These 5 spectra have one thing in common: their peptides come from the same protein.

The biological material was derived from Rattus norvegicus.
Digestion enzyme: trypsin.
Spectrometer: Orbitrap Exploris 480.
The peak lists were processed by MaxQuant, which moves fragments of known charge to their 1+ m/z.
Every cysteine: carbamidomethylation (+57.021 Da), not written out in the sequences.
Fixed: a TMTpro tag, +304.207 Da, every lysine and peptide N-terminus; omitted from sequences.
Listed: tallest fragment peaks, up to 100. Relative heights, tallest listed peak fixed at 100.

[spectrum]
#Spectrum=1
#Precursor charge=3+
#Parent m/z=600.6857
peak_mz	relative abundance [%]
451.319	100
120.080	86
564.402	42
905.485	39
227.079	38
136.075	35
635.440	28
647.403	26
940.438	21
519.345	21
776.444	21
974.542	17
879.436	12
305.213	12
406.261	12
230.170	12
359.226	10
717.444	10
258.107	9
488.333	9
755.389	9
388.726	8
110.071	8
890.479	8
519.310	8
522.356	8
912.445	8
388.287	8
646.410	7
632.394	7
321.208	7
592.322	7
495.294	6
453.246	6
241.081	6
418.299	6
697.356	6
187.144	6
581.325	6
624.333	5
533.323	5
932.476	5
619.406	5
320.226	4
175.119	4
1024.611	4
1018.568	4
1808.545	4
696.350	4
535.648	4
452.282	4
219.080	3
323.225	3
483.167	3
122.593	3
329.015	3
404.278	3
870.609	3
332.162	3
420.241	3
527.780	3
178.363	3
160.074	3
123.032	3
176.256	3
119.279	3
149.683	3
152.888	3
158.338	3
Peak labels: 451.319 (y1+), 564.402 (y2+), 635.440 (y3+), 406.261 (b1+), 519.345 (b2+), 647.403 (b3+), 776.444 (b4+), 905.485 (b5+), 1018.568 (b6+), 619.406 (a3+), 332.162 (int(LM(ox)A)), 305.213 (cleaved tag)
Best hit: TLQEELM(ox)ALK
Reliability: 99%
Also possible: none

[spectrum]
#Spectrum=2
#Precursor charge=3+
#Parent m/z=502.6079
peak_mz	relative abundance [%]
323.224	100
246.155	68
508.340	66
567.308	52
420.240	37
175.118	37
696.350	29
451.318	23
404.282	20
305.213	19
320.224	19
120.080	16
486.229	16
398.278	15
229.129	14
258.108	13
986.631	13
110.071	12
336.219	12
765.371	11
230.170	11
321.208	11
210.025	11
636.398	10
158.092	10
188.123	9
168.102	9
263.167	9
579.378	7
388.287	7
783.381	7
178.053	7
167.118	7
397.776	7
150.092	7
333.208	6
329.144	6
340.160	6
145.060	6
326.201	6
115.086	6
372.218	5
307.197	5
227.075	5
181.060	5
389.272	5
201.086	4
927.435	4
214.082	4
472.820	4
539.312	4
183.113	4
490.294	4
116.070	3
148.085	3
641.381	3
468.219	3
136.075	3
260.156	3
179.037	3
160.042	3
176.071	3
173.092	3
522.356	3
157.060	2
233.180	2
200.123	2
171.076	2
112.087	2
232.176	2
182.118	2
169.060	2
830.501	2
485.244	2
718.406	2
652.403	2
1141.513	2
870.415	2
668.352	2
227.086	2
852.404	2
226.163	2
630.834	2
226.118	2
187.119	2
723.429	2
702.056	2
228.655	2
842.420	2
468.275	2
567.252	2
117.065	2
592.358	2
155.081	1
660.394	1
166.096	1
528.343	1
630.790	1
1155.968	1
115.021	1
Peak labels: 451.318 (y1+), 226.163 (y1++), 508.340 (y2+), 579.378 (y3+), 636.398 (y4+), 723.429 (y5+), 420.240 (b1+), 567.308 (b2+), 696.350 (b3+), 783.381 (b4+), 870.415 (b5+), 927.435 (b6+), 765.371 (b4-H2O+), 852.404 (b5-H2O+), 539.312 (a2+), 668.352 (a3+), 842.420 (a5+), 120.080 (immonium F), 305.213 (cleaved tag)
Best hit: DFESSGAGK
Reliability: 99%
Also possible: none

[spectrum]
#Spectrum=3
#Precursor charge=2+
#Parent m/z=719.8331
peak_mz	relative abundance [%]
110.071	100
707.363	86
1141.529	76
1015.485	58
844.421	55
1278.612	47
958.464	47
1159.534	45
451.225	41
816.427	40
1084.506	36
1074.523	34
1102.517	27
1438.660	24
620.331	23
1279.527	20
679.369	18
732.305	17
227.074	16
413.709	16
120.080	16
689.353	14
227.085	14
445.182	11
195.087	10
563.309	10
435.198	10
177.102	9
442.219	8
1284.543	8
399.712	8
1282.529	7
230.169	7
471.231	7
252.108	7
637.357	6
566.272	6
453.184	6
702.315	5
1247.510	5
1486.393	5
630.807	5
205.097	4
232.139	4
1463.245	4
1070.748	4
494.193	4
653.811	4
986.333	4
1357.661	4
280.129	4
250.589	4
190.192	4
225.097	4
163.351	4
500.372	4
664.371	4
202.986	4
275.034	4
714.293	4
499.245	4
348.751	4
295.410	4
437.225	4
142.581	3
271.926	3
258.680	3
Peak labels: 280.129 (y3+), 732.305 (y9+), 563.309 (b4+), 620.331 (b5+), 707.363 (b6+), 844.421 (b7+), 451.225 (b8++), 958.464 (b9+), 1015.485 (b10+), 1102.517 (b11+), 1159.534 (b12+), 653.811 (b13++), 714.293 (y9-H2O+), 689.353 (b6-H2O+), 413.709 (b7-H2O++), 442.219 (b8-H2O++), 499.245 (b10-H2O++), 1084.506 (b11-H2O+), 1141.529 (b12-H2O+), 679.369 (a6+), 816.427 (a7+), 1074.523 (a11+), 1438.660 (precursor+), 177.102 (int(GF-CO)), 195.087 (int(HG)), 205.097 (int(GF)), 225.097 (int(SH)), 252.108 (int(HGG)), 110.071 (immonium H), 120.080 (immonium F)
Best hit: GGSGGSHGGGSGFGG
Reliability: 99%
Also possible: none

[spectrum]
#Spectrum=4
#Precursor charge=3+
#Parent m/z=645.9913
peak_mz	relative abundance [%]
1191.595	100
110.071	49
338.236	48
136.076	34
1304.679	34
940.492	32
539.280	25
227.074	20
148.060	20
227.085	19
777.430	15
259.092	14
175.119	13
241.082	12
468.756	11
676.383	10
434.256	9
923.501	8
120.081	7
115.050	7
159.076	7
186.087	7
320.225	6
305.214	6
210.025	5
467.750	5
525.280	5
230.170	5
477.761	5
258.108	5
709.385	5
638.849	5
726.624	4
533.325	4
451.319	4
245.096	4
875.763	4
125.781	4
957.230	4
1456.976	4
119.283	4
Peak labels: 148.060 (y1+), 434.256 (b1+), 676.383 (b3+), 777.430 (b4+), 940.492 (b5+), 539.280 (b6++), 1191.595 (b7+), 1304.679 (b8+), 709.385 (b9++), 258.108 (y2-H2O+), 259.092 (y2-NH3+), 115.050 (int(GG)), 186.087 (int(GQ)), 110.071 (immonium H), 136.076 (immonium Y), 305.214 (cleaved tag)
Best hit: EIETYHNLLEGGQE
Reliability: 99%
Also possible: none

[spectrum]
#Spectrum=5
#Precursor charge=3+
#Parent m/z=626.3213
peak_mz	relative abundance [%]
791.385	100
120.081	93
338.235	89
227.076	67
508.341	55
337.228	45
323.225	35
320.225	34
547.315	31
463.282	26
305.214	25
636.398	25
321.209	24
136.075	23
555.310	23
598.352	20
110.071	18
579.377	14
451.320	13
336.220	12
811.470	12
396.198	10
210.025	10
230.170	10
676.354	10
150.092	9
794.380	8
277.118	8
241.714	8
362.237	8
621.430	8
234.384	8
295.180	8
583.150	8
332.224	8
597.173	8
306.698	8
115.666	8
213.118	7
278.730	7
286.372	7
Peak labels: 451.320 (y1+), 508.341 (y2+), 579.377 (y3+), 636.398 (y4+), 362.237 (b1+), 547.315 (b3+), 676.354 (b4+), 791.385 (b5+), 120.081 (immonium F), 305.214 (cleaved tag)
Best hit: GGQEDFESSGAGK
Reliability: 99%
Also possible: none

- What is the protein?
  Keratin, type I cytoskeletal 9 (KRT9, P35527, Homo sapiens).

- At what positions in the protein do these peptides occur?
  TLQEELMALK (280-289), EIETYHNLLEGGQE (450-463), GGQEDFESSGAGK (460-472), DFESSGAGK (464-472), GGSGGSHGGGSGFGG (580-594).

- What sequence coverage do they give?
  Of the 623 residues in the protein, the peptides cover 48, or 8%.